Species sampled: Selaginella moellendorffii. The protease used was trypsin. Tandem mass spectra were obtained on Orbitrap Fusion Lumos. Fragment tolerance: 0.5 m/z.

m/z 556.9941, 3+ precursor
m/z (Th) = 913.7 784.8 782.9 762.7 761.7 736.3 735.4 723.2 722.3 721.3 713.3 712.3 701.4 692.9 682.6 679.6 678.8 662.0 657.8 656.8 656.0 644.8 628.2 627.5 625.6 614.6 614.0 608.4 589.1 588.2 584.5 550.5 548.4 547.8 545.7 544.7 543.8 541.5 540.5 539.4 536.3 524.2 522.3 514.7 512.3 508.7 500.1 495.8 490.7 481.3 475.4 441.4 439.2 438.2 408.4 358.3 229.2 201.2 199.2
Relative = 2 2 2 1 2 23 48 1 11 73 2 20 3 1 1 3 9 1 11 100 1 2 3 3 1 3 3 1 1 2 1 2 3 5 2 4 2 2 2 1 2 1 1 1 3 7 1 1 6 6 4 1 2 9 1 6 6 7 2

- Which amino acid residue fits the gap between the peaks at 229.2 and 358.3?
  Gap: 129.1 | Match: glutamate (E) | Residue mass: 129.0

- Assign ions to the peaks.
  656.8: b12²⁺ or y12²⁺
721.3: y13²⁺
712.3: y13-H2O²⁺ or y13-NH3²⁺
438.2: y12³⁺ or b4-NH3
201.2: a2
358.3: b3
229.2: b2

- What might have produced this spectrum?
  DIEPQAPVHVILIPK
Match confidence: 95%

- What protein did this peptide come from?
  HIT domain-containing protein (SELMODRAFT_94999, D8RJL8), residues 34 to 48 (other genes whose proteins hold it: 1).

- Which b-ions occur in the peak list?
  b2 and b3.

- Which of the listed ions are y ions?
  y13.

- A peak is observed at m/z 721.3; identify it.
  Ion: y13²⁺. m/z: 721.3. Corresponds to the last 13 residues (EPQAPVHVILIPK), charge 2+.